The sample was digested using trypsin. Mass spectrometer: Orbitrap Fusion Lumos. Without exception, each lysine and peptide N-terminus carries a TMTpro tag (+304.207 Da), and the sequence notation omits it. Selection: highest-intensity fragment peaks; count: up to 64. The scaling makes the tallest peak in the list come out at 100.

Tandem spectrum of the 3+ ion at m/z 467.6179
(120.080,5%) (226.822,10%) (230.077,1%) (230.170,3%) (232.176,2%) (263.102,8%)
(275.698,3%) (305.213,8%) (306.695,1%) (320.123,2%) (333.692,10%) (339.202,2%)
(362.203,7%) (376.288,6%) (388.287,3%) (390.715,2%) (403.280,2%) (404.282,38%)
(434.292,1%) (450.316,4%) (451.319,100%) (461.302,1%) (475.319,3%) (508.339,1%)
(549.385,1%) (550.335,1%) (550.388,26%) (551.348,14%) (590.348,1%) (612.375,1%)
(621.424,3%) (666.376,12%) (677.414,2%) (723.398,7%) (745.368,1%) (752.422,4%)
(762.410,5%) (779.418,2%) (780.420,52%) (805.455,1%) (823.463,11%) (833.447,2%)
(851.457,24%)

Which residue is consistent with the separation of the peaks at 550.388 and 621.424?
Delta = 71.036; match: alanine (A) (residue mass 71.037).

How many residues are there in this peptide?
Residues: 8.

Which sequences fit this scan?
VFN[+0.9840]GGAVK
Conf.: almost certain

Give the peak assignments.
mz,ion
120.08,Imm-F
230.08,int(N[+0.9840]GG)
263.10,int(FN[+0.9840])
275.70,y2++
305.21,whole tag
320.12,int(FN[+0.9840]G)
376.29,a1
404.28,b1
434.29,y1-NH3
451.32,y1
550.39,y2
551.35,b2
621.42,y3
666.38,b3
723.40,b4
752.42,a5
762.41,b5-H2O
780.42,b5
823.46,a6
833.45,b6-H2O
851.46,b6

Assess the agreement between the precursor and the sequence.
Expected m/z 467.6180; deviation -0.1 ppm.

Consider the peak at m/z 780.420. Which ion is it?
The m/z 780.420 peak is b5, meaning the first 5 residues (VFNGG), charge 1+.

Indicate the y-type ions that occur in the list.
y1, y2 and y3.

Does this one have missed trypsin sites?
Missed cleavages: none.